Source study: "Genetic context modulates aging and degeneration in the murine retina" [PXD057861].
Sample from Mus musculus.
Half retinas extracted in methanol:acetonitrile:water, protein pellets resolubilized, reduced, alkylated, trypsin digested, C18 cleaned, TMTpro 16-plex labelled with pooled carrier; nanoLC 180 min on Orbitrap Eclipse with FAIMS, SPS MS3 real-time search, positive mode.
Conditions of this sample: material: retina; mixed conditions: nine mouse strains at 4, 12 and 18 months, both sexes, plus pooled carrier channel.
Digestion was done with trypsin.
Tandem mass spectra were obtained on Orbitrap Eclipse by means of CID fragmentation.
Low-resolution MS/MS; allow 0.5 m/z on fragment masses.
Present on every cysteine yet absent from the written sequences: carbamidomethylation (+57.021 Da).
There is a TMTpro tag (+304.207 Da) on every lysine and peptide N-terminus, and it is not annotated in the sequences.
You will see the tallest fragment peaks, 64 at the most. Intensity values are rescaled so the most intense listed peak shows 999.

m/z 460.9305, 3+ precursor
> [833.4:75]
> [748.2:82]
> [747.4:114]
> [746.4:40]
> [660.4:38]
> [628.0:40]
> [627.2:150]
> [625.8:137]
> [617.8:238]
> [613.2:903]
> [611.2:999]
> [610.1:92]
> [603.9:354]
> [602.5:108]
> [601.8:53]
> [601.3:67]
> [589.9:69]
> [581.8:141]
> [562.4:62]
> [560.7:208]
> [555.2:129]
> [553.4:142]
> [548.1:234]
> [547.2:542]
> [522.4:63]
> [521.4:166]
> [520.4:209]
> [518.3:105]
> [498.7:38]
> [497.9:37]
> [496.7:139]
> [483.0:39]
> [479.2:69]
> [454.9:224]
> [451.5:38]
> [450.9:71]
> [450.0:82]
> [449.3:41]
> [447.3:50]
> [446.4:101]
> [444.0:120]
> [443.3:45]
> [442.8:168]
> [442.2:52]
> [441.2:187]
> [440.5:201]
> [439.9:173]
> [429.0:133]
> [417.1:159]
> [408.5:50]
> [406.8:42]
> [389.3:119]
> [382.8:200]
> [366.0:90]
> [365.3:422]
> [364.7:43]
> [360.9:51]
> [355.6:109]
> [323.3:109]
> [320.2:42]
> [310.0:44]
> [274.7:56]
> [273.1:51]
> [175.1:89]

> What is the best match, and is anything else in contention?
SRSEVELTR (almost certain, 99%)

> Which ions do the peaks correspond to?
  175.1 y1
  274.7 b2++
  382.8 b4++
  389.3 y3
  496.7 b6++
  518.3 y4
  520.4 a2
  553.4 b7++
  603.9 b8++
  833.4 y7

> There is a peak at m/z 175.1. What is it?
Ion: y1. m/z: 175.1. Corresponds to the last residue (R), charge 1+.

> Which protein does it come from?
GMP reductase 2 (Gmpr2, Q99L27), residues 26 to 34.